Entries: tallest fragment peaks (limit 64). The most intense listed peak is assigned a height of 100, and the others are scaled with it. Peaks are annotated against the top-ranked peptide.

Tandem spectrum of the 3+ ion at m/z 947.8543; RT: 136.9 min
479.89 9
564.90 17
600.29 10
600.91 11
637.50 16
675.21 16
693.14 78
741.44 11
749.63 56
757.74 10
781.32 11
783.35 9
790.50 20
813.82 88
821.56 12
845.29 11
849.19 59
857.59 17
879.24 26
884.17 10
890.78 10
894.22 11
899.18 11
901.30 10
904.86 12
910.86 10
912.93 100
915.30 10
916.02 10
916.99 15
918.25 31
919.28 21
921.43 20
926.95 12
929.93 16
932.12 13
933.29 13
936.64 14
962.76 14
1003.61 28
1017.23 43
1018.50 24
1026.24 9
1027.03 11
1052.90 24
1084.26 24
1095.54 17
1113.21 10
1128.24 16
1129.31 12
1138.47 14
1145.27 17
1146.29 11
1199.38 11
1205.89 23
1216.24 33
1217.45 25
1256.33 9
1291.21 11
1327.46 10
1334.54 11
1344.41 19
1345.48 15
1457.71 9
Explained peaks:
ion	m/z
y6	675.21
y8	918.25
y9	1017.23
y10	1145.27
y11	1216.24
y12	1344.41
y13	1457.71
y15^2+	821.56
y16^2+	857.59
b4^2+	479.89
b6^2+	564.90
b9^2+	693.14
b10^2+	749.63
b11^2+	813.82
b12^2+	849.19
b13^2+	912.93
b15^2+	1026.24
b16^2+	1084.26
b7^2+ or y11-17^2+	600.29
b7 or y11-17	1199.38
y8 isotope	919.28
y10 isotope	1146.29
y12 isotope	1345.48
Hits: {"(tmt)-K(tmt)ELEGLAGQLQAQVQDNEGLSR": "99%"}
PTMs: a TMT 6/10/11-plex tag on the N-terminus and a TMT 6/10/11-plex tag on K1; Elemental formula: C115[13C]8H207N33[15N]2O41; Precursor error: +0.5 ppm; Share of listed intensity explained: 55%; Backbone bonds with an ion: 11 of 21; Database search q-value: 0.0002; Source protein: Golgin subfamily A member 2 (GOLGA2, Q08379); Neutral mass: 2840.541 Da; Order taken from the database: K1-E4, G5-L6, G8-Q9, N17-R22

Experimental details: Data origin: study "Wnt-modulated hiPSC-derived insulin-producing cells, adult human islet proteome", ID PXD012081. The sample comes from Homo sapiens. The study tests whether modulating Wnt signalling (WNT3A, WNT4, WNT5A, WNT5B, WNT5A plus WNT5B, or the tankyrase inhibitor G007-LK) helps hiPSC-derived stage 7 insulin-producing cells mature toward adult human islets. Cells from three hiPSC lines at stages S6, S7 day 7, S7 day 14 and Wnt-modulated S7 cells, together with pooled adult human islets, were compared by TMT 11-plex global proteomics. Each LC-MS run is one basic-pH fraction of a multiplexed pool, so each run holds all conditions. Sample details: run type: fraction series; material: hiPSC-derived pancreatic endocrine cells and adult pancreatic islets (mixed in TMT pool); extract: basic pH reversed-phase peptide fraction. Proteins were cut into peptides with trypsin. Which instrument and fragmentation? Orbitrap Fusion and CID. The fragment scans are low resolution (about ±0.5 m/z).